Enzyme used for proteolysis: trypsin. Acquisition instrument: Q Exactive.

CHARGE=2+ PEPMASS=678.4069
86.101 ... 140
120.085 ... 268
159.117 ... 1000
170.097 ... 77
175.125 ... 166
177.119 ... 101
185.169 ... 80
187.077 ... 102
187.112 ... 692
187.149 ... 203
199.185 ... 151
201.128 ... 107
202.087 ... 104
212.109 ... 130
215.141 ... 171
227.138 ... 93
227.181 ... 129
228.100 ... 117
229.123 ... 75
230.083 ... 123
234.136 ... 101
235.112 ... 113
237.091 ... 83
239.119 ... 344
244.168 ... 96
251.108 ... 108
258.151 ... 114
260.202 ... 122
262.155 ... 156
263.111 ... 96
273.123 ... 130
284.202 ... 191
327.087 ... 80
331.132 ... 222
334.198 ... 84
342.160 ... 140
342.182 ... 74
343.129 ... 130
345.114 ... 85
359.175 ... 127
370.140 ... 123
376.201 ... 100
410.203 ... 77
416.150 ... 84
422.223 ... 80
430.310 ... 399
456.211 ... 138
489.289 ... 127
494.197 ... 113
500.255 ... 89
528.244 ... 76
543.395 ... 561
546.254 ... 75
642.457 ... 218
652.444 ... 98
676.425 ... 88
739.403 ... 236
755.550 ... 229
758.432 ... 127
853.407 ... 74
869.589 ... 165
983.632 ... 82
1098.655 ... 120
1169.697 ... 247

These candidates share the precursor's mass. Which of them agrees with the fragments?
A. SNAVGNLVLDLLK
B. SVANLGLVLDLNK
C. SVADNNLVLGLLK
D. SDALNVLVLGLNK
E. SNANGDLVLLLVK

C
b and y ions that find a matching peak: 3 for A, 4 for B, 11 for C, 0 for D and 2 for E.

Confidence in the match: 99%
What each peak is:
- Imm-L/I, 86.101
- a2, 159.117
- b2, 187.112
- b3, 258.151
- y2, 260.202
- internal LGL, 284.202
- internal NNL, 342.182
- y4, 430.310
- y5, 543.395
- y6, 642.457
- y7, 755.550
- y8, 869.589
- y9, 983.632
- y10, 1098.655
- y11, 1169.697